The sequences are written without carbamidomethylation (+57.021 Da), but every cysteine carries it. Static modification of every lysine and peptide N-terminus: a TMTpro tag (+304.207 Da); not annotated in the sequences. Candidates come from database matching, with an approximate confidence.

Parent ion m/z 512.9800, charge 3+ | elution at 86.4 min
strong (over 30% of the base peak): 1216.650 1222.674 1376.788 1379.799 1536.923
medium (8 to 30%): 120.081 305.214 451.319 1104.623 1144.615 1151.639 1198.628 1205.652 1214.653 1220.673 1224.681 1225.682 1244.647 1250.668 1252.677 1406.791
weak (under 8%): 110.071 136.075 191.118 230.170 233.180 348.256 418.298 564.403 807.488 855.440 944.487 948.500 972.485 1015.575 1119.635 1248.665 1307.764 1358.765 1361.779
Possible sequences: none found
Neutral mass: 1535.918 Da

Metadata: The biological material was derived from Rattus norvegicus. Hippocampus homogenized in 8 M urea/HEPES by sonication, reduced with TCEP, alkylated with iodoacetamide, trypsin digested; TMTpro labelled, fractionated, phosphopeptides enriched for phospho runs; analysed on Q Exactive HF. Experimental condition: material: hippocampus; time: aged (70 weeks old at start); tmt mix: ethanol gavage and water gavage rats; fraction: 19. enzyme=trypsin. The experiment used Q Exactive HF as its mass spectrometer.